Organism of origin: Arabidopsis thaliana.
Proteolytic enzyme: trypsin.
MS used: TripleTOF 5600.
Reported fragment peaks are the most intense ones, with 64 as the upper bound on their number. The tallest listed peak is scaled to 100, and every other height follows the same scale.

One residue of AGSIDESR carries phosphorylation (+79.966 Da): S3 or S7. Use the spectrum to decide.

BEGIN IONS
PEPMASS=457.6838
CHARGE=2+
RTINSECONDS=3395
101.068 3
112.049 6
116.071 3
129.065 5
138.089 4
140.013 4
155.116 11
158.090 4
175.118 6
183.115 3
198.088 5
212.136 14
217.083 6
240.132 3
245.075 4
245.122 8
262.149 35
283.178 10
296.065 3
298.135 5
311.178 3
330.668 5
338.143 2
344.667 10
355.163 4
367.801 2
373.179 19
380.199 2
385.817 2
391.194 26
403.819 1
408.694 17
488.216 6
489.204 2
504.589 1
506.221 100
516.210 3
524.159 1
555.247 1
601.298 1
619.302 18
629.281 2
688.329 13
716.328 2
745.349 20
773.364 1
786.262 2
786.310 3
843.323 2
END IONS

The site turns out to be S3: AGS[Phospho]IDESR. With the modification on S3 there is a fit to y2 at 262.149, y3 at 391.194 and y4 at 506.221; with it on S7 there is not.

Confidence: almost certain, 99%
Matched peaks: {"175.118": "y1 +R", "262.149": "y2 +S", "391.194": "y3 +E", "506.221": "y4 +D", "619.302": "y5 +I", "786.310": "y6 +S[Phospho]", "843.323": "y7 +G", "129.065": "b2 +AG", "296.065": "b3 +S[Phospho]", "158.090": "y1-NH3", "245.122": "y2-NH3", "373.179": "y3-H2O", "488.216": "y4-H2O", "601.298": "y5-H2O", "688.329": "y6-H3PO4", "344.667": "y6-H3PO4(2+)", "745.349": "y7-H3PO4", "198.088": "b3-H3PO4", "555.247": "b6-H3PO4", "408.694": "prec-H3PO4(2+)", "217.083": "internal ES", "245.075": "internal DE"}